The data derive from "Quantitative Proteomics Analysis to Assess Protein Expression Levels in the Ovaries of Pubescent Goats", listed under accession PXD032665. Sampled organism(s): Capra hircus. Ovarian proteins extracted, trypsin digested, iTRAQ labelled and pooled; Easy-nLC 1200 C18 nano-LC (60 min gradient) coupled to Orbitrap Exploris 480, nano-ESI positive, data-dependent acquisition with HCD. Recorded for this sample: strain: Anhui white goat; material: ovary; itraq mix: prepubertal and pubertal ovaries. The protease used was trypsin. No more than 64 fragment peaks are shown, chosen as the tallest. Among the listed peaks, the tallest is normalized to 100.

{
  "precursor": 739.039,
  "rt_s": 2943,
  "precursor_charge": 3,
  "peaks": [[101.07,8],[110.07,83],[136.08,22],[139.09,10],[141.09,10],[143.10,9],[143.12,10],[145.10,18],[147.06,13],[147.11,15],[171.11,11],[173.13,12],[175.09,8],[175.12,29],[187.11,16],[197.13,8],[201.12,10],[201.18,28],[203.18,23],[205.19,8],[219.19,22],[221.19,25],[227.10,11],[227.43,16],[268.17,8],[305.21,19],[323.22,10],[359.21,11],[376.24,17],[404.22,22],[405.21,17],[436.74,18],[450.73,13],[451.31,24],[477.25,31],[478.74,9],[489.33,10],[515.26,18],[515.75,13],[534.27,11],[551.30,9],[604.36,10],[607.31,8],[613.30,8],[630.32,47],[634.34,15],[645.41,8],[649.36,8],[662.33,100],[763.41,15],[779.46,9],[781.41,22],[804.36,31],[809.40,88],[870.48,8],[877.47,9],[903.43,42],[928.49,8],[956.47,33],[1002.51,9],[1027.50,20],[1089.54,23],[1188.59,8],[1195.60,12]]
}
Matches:
- [iTRAQ8plex]-GDGQFFAVSVVC[Propionamide]PETGAR - leaning
Measured neutral mass: 2214.095 Da
Annotated peaks: {"imm(Q)": 101.07, "y1": 175.12, "int. VS": 187.11, "int. PE": 227.10, "intact tag": 305.21, "y4": 404.22, "int. FAVS": 405.21, "b2": 477.25, "y5-H2O": 515.26, "b3": 534.27, "y6-NH3": 613.30, "y6": 630.32, "a4": 634.34, "b4": 662.33, "a5": 781.41, "y7": 804.36, "b5": 809.40, "y8": 903.43, "b6": 956.47, "y9": 1002.51, "b7": 1027.50, "y10": 1089.54, "y11": 1188.59, "b9-H2O": 1195.60}